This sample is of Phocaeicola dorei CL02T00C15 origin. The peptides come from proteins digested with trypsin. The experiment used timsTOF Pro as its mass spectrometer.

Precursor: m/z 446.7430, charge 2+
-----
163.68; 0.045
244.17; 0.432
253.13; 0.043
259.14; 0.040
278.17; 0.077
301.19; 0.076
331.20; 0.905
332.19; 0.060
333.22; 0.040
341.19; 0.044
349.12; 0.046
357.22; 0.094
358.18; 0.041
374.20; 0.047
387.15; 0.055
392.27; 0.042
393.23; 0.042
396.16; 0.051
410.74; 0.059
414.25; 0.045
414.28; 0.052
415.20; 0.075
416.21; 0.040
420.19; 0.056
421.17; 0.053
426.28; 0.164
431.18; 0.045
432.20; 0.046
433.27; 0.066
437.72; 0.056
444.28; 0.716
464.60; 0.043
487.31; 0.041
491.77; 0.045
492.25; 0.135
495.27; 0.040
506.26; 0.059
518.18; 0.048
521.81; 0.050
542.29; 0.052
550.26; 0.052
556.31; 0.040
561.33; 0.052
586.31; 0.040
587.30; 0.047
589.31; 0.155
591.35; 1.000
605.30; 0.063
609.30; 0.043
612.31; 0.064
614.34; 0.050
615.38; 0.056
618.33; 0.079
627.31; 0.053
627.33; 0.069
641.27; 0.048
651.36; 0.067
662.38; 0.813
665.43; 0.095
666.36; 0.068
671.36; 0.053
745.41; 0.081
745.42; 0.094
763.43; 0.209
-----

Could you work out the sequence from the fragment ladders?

The precursor ion (m/z 446.7430, charge 2+) has a neutral mass of 891.471 Da.

y fragments, read from the C-terminus, starting with one water and one proton (19.018):
y2 244.17: +225.15 = a gap consistent with K + P
y3 331.20: +87.03 = S
y4 444.28: +113.08 = L/I
y5 591.35: +147.07 = F
y6 662.38: +71.03 = A
y7 763.43: +101.05 = T
The last y ion falls 129.05 short of MH+, which corresponds to E

These steps get as far as ETAFLS[gap 225.15], leaving the gaps open. Read L as L or I.

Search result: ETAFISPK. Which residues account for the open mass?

225.15: PK, 225.148 by calculation
Calculated mass 891.470 Da; observed 891.471 Da.

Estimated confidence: firm, 99%
Matched peaks: 244.17 y2 +PK, 331.20 y3 +S, 444.28 y4 +I, 591.35 y5 +F, 662.38 y6 +A, 763.43 y7 +T, 745.42 y7-H2O, 332.19 internal AFI